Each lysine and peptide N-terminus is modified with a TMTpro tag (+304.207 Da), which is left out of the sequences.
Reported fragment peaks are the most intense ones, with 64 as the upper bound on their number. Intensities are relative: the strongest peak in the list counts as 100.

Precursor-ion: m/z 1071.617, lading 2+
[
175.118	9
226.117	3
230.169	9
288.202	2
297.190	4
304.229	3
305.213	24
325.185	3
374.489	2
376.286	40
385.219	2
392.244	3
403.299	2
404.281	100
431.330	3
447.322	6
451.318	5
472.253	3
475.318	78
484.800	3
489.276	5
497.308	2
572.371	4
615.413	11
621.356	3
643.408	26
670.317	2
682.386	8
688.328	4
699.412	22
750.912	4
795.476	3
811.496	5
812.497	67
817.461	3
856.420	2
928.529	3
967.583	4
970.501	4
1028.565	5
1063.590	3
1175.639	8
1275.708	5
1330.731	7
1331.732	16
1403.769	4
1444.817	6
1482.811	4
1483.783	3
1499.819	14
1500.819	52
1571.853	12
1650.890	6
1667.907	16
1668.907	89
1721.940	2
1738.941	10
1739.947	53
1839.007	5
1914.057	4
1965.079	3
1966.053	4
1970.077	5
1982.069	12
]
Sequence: VAPAPAGVFTDIPISNIR (confidence 99%)
Mods: only the fixed ones; Monoisotopic mass: 2141.2169 Da; Cleavages seen: 12 of 17
Ions assigned: y_1+ 175.118, y_2+ 288.202, y_4+ 489.276, y_6+ 699.412, y_7+ 812.497, y_9+ 1028.565, y_10+ 1175.639, y_12+ 1331.732, y_14+ 1499.819, y_16+ 1667.907, y_17+ 1738.941, b_1+ 404.281, b_2+ 475.318, b_3+ 572.371, b_4+ 643.408, b_6+ 811.496, b_8+ 967.583, b_11+ 1330.731, y_3-NH3+ 385.219, y_4-NH3+ 472.253, y_6-NH3+ 682.386, y_7-NH3+ 795.476, y_16-NH3+ 1650.890, a_1+ 376.286, a_2+ 447.322, a_4+ 615.413, int(PAG) 226.117, int(PAGV) 325.185, intact tag 305.213

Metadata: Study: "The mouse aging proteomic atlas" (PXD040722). The sample was taken from Mus musculus. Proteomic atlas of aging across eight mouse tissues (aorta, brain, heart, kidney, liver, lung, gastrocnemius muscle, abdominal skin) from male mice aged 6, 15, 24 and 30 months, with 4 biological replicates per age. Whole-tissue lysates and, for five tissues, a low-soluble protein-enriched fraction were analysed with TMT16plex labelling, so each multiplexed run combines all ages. Sample conditions: strain: C57BL/6J; genotype: wild type; mixed in run: ages 6, 15, 24 and 30 months. The peptides come from proteins digested with trypsin. Mass spectrometer: Orbitrap Fusion Lumos.